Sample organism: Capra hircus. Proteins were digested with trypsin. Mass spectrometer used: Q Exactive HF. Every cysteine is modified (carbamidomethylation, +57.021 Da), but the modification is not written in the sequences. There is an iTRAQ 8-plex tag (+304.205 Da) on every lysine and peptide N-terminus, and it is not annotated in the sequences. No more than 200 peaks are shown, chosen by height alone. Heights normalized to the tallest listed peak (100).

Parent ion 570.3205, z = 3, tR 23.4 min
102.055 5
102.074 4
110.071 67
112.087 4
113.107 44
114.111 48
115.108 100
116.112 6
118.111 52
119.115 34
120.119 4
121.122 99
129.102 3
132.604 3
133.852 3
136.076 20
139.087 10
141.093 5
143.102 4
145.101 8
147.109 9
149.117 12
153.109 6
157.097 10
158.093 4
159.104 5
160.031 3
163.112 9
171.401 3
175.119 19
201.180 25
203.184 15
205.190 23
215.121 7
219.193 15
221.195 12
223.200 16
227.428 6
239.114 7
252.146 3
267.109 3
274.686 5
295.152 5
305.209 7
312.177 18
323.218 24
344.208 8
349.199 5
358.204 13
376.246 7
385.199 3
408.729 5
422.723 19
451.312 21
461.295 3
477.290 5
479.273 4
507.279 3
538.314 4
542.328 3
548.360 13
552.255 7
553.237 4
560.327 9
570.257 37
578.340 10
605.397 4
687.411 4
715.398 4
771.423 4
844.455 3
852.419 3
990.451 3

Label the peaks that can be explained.
451.31 [y_1 +K], 548.36 [y_2 +P], 274.69 [y_2++], 605.40 [y_3 +G], 376.25 [b_1 +A], 477.29 [b_2 +T], 578.34 [b_3 +T], 715.40 [b_4 +H], 358.20 [b_4++], 844.46 [b_5 +E], 422.72 [b_5++], 479.27 [b_6++ +I], 560.33 [b_3-H2O], 349.20 [b_4-H2O++], 102.06 [E immonium], 110.07 [H immonium], 305.21 [intact tag], 113.11 [reporter], 114.11 [reporter], 115.11 [reporter], 116.11 [reporter], 118.11 [reporter], 119.12 [reporter], 120.12 [reporter], 121.12 [reporter]

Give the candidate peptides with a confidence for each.
* ATTHEIM[+15.9949]GPK - 99%

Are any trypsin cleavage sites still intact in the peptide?
There are none.

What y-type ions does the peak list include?
y1, y2 and y3.